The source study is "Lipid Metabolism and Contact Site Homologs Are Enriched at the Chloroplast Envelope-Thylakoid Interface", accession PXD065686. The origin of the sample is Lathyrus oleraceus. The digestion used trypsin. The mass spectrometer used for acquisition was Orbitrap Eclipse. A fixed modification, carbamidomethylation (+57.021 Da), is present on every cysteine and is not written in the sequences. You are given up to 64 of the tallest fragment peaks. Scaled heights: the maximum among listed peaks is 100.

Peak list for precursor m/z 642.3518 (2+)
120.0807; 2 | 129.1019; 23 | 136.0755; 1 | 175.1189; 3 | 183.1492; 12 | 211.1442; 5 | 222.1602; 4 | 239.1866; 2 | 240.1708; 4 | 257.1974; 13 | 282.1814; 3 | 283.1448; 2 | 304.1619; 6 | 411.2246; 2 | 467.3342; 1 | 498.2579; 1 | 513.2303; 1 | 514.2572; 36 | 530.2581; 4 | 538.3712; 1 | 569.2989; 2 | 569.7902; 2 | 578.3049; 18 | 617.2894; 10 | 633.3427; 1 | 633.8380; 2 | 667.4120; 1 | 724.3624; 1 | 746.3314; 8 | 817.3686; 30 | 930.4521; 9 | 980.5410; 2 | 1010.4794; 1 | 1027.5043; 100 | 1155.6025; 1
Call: KKPIAESPEER, confident, 99%
PTMs: none
Molecular formula: C55H94N16O19
Backbone bonds with an ion: 9 of 10
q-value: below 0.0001
Taxon: Pisum sativum
Stretches of unproven order: P8-E9
Ions assigned:
175.1189: y1
183.1492: int PI-CO
211.1442: int PI
239.1866: b2-H2O
240.1708: b2-NH3
257.1974: b2
282.1814: int PIA
304.1619: y2
411.2246: int PIAE
467.3342: b4
498.2579: int PIAES
513.2303: y4-NH3
514.2572: y9++
530.2581: y4
538.3712: b5
569.2989: y10-H2O++
569.7902: y10-NH3++
578.3049: y10++
617.2894: y5
633.3427: prec-H2O++
633.8380: prec-NH3++
667.4120: b6
746.3314: y6
817.3686: y7
930.4521: y8
980.5410: b9
1010.4794: y9-NH3
1027.5043: y9
1155.6025: y10